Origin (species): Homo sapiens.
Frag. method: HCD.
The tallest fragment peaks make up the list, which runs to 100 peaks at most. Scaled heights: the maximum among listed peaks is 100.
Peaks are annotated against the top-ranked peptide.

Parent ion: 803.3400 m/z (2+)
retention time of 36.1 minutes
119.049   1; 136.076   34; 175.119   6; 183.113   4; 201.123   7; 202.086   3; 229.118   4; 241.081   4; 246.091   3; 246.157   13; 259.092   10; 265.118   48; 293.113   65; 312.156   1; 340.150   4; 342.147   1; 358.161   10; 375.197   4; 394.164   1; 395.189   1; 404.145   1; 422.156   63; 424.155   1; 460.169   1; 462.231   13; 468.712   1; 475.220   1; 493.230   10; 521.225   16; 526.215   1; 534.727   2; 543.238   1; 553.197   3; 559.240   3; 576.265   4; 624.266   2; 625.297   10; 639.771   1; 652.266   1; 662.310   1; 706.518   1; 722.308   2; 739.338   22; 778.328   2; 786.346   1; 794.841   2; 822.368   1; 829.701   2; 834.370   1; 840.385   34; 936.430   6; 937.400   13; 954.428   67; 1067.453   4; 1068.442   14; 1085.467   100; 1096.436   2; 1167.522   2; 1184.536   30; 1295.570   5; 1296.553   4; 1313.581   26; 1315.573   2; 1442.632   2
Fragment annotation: 136.076 [Y immonium]; 175.119 [y1]; 201.123 [internal EV-CO]; 229.118 [internal EV]; 241.081 [internal EE-H2O]; 246.091 [internal MN]; 246.157 [y2]; 259.092 [internal EE]; 265.118 [a2]; 293.113 [b2]; 340.150 [internal EEV-H2O]; 358.161 [internal EEV]; 375.197 [y3]; 394.164 [a3]; 404.145 [b3-H2O]; 422.156 [b3]; 462.231 [y4]; 468.712 [y8-H2O²⁺]; 493.230 [a4]; 521.225 [b4]; 534.727 [y9-NH3²⁺]; 543.238 [y9²⁺]; 624.266 [a5]; 625.297 [y5]; 652.266 [b5]; 722.308 [y6-NH3]; 739.338 [y6]; 794.841 [precursor-NH3²⁺]; 822.368 [y7-H2O]; 840.385 [y7]; 937.400 [y8-NH3]; 954.428 [y8]; 1067.453 [y9-H2O]; 1068.442 [y9-NH3]; 1085.467 [y9]; 1184.536 [y10]; 1295.570 [y11-H2O]; 1296.553 [y11-NH3]; 1313.581 [y11]; 1442.632 [y12]
Call: YEEVMNTNYSEAR (0.90)
Modified residues: none | Chemical formula: C67H100N18O26S | Theoretical neutral mass: 1604.6777 Da | Cleavages seen: 12 of 12 | From protein: Transmembrane protein 51 (TMEM51, Q9NW97) | Species: Homo sapiens | Precursor neutral mass: 1604.665 Da